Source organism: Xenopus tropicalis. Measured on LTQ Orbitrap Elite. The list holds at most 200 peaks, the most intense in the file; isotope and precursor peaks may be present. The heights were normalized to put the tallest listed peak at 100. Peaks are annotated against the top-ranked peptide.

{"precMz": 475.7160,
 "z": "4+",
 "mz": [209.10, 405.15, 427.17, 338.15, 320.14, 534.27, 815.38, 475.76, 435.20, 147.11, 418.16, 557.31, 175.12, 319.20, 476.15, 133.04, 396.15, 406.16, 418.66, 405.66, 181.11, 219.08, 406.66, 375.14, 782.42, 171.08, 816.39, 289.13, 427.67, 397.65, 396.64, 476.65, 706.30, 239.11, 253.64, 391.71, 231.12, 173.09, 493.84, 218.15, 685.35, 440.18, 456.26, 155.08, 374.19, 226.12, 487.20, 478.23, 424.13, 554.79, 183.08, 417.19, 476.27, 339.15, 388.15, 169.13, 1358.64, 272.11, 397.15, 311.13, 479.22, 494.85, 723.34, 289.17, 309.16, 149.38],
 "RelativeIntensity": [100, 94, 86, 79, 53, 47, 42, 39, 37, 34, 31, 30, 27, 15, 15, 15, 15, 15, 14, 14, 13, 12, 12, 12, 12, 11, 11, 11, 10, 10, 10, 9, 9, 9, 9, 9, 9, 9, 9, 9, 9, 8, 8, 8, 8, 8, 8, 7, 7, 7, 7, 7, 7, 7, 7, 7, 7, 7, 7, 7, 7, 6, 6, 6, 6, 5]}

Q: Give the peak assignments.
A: 147.11: y1+ | 218.15: y2+ | 319.20: y3+ | 456.26: y4+ | 557.31: y5+ | 685.35: y6+ | 782.42: y7+ | 391.71: y7++ | 209.10: b2+ | 338.15: b3+ | 435.20: b4+ | 534.27: b5+ | 554.79: y10-H3PO4++ | 320.14: b3-H2O+ | 417.19: b4-H2O+ | 181.11: a2+ | 155.08: internal TA-H2O | 173.09: internal TA | 226.12: internal PQ | 239.11: internal TH | 289.13: internal C[+57.0215]K | 133.04: imm C(cam) | 339.15: b3+ isotope

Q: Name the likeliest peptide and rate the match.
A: HAEPVC[+57.0215]KES[+79.9663]PQTHTAK
P(correct): 0.99

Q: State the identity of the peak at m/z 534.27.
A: Ion: b5+. m/z: 534.27. Corresponds to the first 5 residues (HAEPV), charge 1+.

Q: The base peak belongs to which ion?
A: For m/z 209.10, the assignment is b2+: the first 2 residues (HA), charge 1+.

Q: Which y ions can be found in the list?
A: y1, y2, y3, y4, y5, y6 and y7.

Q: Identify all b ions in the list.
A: b2, b3, b4 and b5.